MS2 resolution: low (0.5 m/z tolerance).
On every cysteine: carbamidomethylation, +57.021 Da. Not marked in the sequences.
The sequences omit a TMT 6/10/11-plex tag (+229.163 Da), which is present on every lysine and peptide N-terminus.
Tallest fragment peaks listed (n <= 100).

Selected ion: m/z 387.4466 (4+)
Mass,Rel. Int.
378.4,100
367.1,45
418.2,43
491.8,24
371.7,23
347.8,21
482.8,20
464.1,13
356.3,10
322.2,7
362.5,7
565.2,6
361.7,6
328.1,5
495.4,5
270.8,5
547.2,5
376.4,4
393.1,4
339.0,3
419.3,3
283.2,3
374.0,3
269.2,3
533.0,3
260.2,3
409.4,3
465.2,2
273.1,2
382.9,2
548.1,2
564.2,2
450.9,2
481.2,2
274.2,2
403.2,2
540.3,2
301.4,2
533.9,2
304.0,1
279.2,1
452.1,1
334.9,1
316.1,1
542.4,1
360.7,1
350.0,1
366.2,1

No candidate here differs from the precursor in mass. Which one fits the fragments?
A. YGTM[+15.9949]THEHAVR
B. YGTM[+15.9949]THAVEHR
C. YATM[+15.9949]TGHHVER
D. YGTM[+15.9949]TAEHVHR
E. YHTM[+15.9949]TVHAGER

Candidate C: YATM[+15.9949]TGHHVER.

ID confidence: 99%
Fragment annotation:
418.2,y7^2
491.8,y8^2
393.1,b1
464.1,b2
565.2,b3
482.8,y8-H2O^2
465.2,b2+i